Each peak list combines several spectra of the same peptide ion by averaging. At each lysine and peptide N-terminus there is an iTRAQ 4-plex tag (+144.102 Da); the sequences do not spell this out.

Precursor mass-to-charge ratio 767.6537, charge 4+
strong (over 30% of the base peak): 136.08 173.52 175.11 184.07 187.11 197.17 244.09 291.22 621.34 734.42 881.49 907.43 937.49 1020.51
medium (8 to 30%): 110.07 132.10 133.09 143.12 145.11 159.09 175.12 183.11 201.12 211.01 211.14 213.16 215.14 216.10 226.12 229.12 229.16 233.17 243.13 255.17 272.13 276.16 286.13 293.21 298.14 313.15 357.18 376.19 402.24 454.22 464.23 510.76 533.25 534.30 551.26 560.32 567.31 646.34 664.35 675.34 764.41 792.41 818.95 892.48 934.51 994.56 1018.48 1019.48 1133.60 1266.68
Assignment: STMSIQDLLYGSVVYGNTLFISPYVR
Confidence: almost certain, 99%
Formula: C138[13C]3H219N32[15N]O41S | Calculated mass: 3066.5858 Da | Protein: Merozoite surface protein P41 (PF41, Q8I1Y0) | Location: 79-104
Peak identities: Y immonium 136.08; b7 907.43; y7 881.49; y5 621.34; y6 734.42; b8 1020.51; y4 534.30; y1 175.12; b4 551.26; b5 664.35; b9 1133.60; b5-18 646.34; b4-18 533.25; b3 464.23; whole tag 145.11; b6 792.41; internal IQD 357.18; a6 764.41; y11 1266.68

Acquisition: Material from Plasmodium falciparum was analysed. The experiment used HCD for fragmentation.